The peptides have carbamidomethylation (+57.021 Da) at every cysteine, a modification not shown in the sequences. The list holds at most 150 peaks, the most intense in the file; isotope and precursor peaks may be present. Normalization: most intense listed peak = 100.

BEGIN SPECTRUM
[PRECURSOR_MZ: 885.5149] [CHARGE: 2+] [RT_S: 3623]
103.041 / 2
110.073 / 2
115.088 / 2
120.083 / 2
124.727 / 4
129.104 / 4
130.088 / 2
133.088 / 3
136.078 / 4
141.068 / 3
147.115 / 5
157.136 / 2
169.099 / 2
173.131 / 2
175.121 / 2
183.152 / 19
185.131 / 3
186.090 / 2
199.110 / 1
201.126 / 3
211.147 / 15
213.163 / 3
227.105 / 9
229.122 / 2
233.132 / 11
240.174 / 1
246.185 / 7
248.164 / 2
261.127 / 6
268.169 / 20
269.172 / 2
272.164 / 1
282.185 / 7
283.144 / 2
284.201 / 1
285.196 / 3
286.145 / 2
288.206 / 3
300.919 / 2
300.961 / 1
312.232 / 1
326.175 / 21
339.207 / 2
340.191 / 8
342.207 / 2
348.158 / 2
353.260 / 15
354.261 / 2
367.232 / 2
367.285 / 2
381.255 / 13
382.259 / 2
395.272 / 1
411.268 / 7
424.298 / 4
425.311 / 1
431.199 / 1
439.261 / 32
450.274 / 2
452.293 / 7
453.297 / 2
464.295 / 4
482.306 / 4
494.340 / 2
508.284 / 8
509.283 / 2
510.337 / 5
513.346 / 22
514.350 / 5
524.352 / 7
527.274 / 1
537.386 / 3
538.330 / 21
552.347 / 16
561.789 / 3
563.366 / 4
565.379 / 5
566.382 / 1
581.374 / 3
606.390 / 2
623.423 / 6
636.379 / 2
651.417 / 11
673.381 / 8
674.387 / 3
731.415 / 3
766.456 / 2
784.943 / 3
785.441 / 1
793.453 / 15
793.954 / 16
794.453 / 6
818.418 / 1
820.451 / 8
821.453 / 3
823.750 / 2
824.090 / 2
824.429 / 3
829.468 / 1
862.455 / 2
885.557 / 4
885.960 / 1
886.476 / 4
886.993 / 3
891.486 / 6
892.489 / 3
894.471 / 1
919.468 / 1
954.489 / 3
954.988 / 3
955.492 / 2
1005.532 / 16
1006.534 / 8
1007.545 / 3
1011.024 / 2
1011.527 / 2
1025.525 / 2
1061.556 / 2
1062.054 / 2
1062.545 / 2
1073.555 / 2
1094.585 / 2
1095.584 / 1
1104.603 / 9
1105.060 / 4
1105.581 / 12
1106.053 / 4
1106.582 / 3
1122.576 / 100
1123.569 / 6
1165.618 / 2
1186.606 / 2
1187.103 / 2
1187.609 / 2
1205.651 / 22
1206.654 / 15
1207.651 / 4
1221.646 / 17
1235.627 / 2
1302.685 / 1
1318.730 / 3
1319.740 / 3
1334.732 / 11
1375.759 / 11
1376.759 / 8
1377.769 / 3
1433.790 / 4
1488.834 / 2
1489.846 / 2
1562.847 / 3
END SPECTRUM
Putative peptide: LAPLGITVNAFCPGIVK [confident, 99%]
PTMs: only the fixed ones | Calculated mass: 1768.9910 Da | Bond coverage: 13 of 16 | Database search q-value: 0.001
Assigned peaks:
147.115  y1
246.185  y2
513.346  y5
673.381  y6
820.451  y7
891.486  y8
1005.532  y9
1104.603  y10
1205.651  y11
1318.730  y12
1375.759  y13
1488.834  y14
793.453  y15(2+)
185.131  b2
282.185  b3
395.272  b4
452.293  b5
565.379  b6
129.104  y1-18
130.088  y1-17
784.943  y15-17(2+)
157.136  a2
424.298  a5
537.386  a6
268.169  PLG internal
272.164  GIT internal
284.201  LGI internal
339.207  APLG internal
381.255  PLGI internal
482.306  PLGIT internal
581.374  PLGITV internal
120.083  imm(F)
269.172  PLG internal isotope
382.259  PLGI internal isotope
453.297  b5 isotope
514.350  y5 isotope
566.382  b6 isotope
674.387  y6 isotope
785.441  y15-17(2+) isotope
793.954  y15(2+) isotope
794.453  y15(2+) 2nd isotope
821.453  y7 isotope
892.489  y8 isotope
1006.534  y9 isotope
1007.545  y9 2nd isotope
1206.654  y11 isotope
1207.651  y11 2nd isotope
1319.740  y12 isotope
1376.759  y13 isotope
1377.769  y13 2nd isotope
1489.846  y14 isotope

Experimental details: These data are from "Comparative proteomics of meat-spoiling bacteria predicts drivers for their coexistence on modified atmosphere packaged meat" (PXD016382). Recorded for this sample: material: bacterial cells; medium: meat simulation medium; time: exponential growth phase. Proteins were digested with trypsin. The peptide ions were fragmented by HCD; the mass spectrometer was Q Exactive HF-X.